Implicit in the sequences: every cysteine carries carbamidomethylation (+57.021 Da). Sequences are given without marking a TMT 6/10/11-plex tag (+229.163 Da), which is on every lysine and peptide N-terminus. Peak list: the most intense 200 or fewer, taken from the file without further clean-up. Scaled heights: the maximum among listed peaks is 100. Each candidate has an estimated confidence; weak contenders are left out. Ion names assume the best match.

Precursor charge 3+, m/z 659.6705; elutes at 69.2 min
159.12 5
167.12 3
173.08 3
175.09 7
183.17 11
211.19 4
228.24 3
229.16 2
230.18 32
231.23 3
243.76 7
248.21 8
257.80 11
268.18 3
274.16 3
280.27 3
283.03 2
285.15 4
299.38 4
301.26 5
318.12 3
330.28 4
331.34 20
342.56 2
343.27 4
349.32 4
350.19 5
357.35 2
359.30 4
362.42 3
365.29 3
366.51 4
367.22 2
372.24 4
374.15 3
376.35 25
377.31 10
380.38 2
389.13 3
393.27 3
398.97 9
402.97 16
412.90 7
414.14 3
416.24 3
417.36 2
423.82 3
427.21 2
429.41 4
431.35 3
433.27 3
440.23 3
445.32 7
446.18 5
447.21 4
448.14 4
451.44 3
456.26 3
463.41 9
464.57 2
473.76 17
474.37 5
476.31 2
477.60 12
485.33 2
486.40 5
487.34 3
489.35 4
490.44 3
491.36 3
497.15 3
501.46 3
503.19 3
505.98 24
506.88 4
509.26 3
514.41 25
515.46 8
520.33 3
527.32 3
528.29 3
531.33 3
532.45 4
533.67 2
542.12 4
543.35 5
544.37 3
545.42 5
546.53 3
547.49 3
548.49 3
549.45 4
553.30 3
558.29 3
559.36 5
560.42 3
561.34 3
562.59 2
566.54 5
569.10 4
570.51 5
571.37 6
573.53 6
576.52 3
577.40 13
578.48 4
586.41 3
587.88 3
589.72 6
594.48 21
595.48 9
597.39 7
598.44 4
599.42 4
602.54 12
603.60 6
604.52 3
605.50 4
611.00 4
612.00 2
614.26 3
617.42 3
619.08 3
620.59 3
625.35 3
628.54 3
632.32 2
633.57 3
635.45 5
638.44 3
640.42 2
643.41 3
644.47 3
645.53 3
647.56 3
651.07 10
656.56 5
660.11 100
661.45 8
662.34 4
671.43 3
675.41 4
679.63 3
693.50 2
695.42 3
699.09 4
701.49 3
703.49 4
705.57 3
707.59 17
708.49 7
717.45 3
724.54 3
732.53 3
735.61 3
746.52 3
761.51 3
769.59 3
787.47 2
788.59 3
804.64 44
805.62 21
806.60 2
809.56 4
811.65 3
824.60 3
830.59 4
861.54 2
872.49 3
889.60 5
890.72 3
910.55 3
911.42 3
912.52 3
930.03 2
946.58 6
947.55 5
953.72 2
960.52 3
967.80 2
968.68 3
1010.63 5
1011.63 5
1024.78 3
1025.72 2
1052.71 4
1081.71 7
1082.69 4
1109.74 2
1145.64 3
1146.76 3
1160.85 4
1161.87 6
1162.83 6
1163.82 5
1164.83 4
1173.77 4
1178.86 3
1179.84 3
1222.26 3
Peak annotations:
m/z 376.35: y1 +K
m/z 594.48: y2 +W(+31.99)
m/z 707.59: y3 +L
m/z 804.64: y4 +P
m/z 402.97: y4(2+)
m/z 577.40: y7(2+) +EGY
m/z 514.41: b2 +FH
m/z 257.80: b2(2+)
m/z 331.34: b3(2+) +M(+15.99)
m/z 824.60: b4 +Y
m/z 412.90: b4(2+)
m/z 477.60: b5(2+) +E
m/z 1010.63: b6 +G
m/z 505.98: b6(2+)
m/z 349.32: a1
m/z 486.40: a2
m/z 515.46: b2 isotope
m/z 595.48: y2 isotope
m/z 708.49: y3 isotope
m/z 805.62: y4 isotope
Sequences that fit:
1. FHM(+15.99)YEGYPLW(+31.99)K - high, 90%
Elemental formula: C89[13C]8H135N17[15N]2O23S | Calculated mass: 1975.9908 Da | Error: -0.6 ppm | Matched intensity: 27% | Bonds covered: 9 of 10 | Taxon: Homo sapiens | Order taken from the database: F1-H2

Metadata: Sampled organism(s): Homo sapiens. The proteins were cleaved with trypsin. Instrument = Orbitrap Fusion; fragmentation = HCD. Low-resolution MS/MS; allow 0.5 m/z on fragment masses.